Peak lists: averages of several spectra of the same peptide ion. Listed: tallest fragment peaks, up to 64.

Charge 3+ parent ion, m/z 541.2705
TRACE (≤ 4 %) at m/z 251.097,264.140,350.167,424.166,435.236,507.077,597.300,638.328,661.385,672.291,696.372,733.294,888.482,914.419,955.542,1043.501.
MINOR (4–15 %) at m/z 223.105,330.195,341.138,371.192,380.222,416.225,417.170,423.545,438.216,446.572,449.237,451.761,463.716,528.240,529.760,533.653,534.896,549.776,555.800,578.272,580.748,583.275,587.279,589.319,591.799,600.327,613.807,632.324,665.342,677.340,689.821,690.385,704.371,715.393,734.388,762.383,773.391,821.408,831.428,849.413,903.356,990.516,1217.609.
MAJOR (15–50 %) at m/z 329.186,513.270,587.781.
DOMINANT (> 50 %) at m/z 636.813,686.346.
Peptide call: SYVVDREPYPSPGR (99%)
Theoretical neutral mass: 1620.7896 Da; Cleavages seen: 8 of 13; Residues the ladder does not order: S1-Y2, R6-E7, P8-Y9, P12-R14
Marked peaks:
686.346: y12++
636.813: y11++
513.270: y5
329.186: y3
773.391: y7
416.225: y4
330.195: y3 M+1
449.237: b4
578.272: y10-H2O++
587.279: y10++
223.105: a2
677.340: y12-H2O++
821.408: a7
849.413: b7
529.760: y9++
251.097: b2
350.167: b3

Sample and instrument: Sample origin: Zea mays. Ions fragmented via CID.